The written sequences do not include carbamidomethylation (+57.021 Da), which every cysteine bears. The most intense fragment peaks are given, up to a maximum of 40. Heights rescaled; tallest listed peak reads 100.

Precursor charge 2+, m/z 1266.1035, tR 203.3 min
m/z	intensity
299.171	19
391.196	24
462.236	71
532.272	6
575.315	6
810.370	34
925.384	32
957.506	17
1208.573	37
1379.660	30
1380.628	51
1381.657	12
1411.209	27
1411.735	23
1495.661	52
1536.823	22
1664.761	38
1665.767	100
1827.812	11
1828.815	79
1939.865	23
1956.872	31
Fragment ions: 299.171 -> internal-NAI; 391.196 -> b3; 462.236 -> b4; 532.272 -> y4; 575.315 -> b5; 810.370 -> y6; 925.384 -> y7; 1208.573 -> b11; 1380.628 -> b13; 1495.661 -> y13; 1665.767 -> y15; 1828.815 -> y16; 1939.865 -> y17-NH3; 1956.872 -> y17
Peptide call: LYNAIQYGIDGN[Deamidated]GLIDYDEVER - 98%
Modifications: deamidation on N12; Chemical formula: C112H167N27O40; Calculated monoisotopic mass: 2530.1864 Da; Precursor error: +2.4 ppm; Intensity explained: 76%; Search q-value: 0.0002; From protein: Serine hydroxymethyltransferase 2 (glyA2, Q88Q27); Residues: 139-160; Precursor neutral mass: 2530.192 Da; Order not shown by the fragments: L1-N3, G8-I9, D10-G11, N12-G13, Y17-D18, E19-R22

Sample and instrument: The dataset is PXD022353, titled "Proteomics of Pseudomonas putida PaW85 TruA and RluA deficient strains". Organism(s): Pseudomonas putida KT2440. Experimental condition: strain: PaW85 (KT2440 isogenic); material: whole cells; genotype: rluA deletion; medium: M9 glucose + casamino acids; time: mid-log phase. The protease used was trypsin. Source instrument: LTQ Orbitrap XL.